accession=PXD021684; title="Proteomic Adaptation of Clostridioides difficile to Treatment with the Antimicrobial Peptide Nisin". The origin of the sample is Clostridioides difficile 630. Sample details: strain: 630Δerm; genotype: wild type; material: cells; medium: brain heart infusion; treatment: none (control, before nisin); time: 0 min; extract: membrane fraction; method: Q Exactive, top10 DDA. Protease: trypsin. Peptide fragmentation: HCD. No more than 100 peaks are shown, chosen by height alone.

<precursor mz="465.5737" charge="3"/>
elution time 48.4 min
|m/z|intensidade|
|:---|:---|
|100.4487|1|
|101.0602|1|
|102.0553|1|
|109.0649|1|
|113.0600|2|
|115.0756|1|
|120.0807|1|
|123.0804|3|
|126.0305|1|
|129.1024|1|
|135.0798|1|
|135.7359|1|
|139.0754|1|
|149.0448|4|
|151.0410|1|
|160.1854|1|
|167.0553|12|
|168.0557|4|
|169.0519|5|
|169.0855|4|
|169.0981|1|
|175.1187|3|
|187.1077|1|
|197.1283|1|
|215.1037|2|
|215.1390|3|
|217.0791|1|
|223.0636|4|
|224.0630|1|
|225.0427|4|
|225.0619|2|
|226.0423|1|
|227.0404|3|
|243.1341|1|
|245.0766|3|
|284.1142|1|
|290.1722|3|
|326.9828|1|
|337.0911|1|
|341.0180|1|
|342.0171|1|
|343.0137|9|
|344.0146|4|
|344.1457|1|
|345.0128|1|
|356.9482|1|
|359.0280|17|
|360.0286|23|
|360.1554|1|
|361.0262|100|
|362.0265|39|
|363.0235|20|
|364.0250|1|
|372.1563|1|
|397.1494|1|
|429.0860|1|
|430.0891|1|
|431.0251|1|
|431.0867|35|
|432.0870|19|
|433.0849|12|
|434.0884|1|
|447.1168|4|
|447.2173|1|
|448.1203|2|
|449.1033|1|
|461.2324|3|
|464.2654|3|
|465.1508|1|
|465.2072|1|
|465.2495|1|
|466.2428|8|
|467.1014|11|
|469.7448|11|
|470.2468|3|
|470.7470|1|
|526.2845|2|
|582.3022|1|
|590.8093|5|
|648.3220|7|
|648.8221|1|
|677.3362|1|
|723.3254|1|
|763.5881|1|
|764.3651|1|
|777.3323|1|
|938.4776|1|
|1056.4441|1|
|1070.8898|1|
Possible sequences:
* VDEIPFDFTRR, probability 90%
PTMs: none; Elemental formula: C63H95N17O19; Precursor mass error: +0.2 ppm; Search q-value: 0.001; Precursor neutral mass: 1393.699 Da; Residues the ladder does not order: P5-D7, F8-R10
Ion assignments: {"102.06": "imm. E", "120.08": "imm. F", "175.12": "y1", "187.11": "a2", "215.10": "b2", "290.17": "y4^2+", "344.15": "b3", "461.23": "y7-NH3^2+", "469.74": "y7^2+", "470.25": "y7^2+ M+1", "470.75": "y7^2+ M+2", "526.28": "y8^2+", "582.30": "y9-NH3^2+", "590.81": "y9^2+", "648.32": "y10^2+", "648.82": "y10^2+ M+1", "677.34": "y5-NH3", "938.48": "y7"}